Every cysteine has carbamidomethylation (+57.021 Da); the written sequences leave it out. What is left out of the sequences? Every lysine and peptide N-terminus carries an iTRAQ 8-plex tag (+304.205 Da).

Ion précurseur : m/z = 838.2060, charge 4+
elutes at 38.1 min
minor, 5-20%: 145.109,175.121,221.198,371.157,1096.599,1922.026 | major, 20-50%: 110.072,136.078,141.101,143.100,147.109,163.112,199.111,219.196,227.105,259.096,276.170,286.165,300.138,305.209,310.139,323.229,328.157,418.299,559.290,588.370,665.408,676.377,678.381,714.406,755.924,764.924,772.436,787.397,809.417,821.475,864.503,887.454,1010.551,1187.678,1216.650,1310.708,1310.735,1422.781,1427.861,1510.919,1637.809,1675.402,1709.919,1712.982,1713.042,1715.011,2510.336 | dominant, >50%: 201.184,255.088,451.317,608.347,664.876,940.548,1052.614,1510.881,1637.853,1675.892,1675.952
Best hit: KAEDYLVTLAPETPYSVFEHK 0.99
Precursor mass error: -12.7 ppm
Bond coverage: 10 of 20
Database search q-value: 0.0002
Residues whose order the peaks leave open: K1-D4, T8-L9, P11-T13, P14-V17, F18-E19
Fragment ions: {"1052.61": "b4", "451.32": "y1", "1510.88": "b8-H2O", "608.35": "b5(2+)", "664.88": "b6(2+)", "1637.85": "y11", "588.37": "y2", "864.50": "y4", "1427.86": "b7", "1712.98": "b10", "136.08": "immonium Y", "1310.71": "y8", "110.07": "immonium H", "821.48": "b9(2+)", "1310.74": "b6-H2O"}

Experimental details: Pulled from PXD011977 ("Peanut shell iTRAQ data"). The sample was obtained from Arachis hypogaea. Conditions of this sample: run type: fraction series; material: shell; extract: high-pH reversed-phase peptide fraction; itraq channels: mixed treatment conditions. The proteins had been digested by trypsin. MS used: TripleTOF 5600.